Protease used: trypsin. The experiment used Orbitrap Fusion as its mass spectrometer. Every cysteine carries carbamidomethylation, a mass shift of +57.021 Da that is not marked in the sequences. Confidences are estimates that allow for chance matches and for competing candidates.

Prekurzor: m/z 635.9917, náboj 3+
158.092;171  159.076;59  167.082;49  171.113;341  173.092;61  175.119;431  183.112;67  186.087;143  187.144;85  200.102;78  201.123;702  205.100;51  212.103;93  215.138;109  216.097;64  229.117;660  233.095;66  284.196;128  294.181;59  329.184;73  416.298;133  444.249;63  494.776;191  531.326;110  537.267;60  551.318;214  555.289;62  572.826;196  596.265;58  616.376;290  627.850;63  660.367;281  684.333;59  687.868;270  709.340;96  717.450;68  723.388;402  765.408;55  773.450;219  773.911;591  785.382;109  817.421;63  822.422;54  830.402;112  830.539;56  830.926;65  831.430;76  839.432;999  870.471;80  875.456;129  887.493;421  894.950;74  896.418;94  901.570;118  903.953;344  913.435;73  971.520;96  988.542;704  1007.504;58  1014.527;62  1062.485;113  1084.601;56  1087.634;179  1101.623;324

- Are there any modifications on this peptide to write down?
  No modifications to list.

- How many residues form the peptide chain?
  Number of residues: 18.

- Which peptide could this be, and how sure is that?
  VEMTATELRGSDGTVIAR
Probability correct: 99%

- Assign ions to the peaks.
  y1-NH3 (158.09); GT internal (159.08); TA internal (173.09); y1 (175.12); a2 (201.12); MT-CO internal (205.10); b2 (229.12); MT internal (233.10); y11²⁺ (572.83); y6 (616.38); y13²⁺ (687.87); y14²⁺ (723.39); y15²⁺ (773.91); y16²⁺ (839.43); y9 (875.46); y17-H2O²⁺ (894.95); y17²⁺ (903.95); y10-NH3 (1014.53)
Probable co-eluting peptide: AVITNIEDLKR (2+, m/z 636.37): b2 (171.11); b3 (284.20); y3 (416.30); y4 (531.33); y5 (660.37); y6 (773.45); y7 (887.49); y8 (988.54); y9 (1101.62)